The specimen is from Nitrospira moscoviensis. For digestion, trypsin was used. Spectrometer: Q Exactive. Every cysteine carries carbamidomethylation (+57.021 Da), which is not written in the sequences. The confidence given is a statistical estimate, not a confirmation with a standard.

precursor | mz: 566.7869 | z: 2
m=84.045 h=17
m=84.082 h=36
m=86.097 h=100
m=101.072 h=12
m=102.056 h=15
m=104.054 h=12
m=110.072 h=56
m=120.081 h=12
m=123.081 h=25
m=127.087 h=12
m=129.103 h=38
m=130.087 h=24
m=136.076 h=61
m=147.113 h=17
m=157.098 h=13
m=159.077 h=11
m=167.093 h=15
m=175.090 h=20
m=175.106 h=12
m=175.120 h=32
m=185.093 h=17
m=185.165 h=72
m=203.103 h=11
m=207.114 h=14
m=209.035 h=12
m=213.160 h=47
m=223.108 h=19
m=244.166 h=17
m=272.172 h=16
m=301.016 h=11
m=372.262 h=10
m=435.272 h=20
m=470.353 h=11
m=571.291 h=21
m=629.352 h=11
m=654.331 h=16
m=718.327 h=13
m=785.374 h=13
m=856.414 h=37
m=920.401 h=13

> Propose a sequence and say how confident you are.
#1 VLAMM[Oxidation]ANNPR [0.98]

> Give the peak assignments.
imm(L/I) = 86.097, a2 = 185.165, b2 = 213.160, y8-CH4SO = 856.414, y1 = 175.120, y5 = 571.291, y2 = 272.172, y6-CH4SO = 654.331, y8 = 920.401, y6 = 718.327, y7-CH4SO = 785.374, imm(M) = 104.054

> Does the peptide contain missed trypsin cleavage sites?
Zero.

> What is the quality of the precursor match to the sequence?
Against the calculated m/z of 566.7837, the error is +5.6 ppm.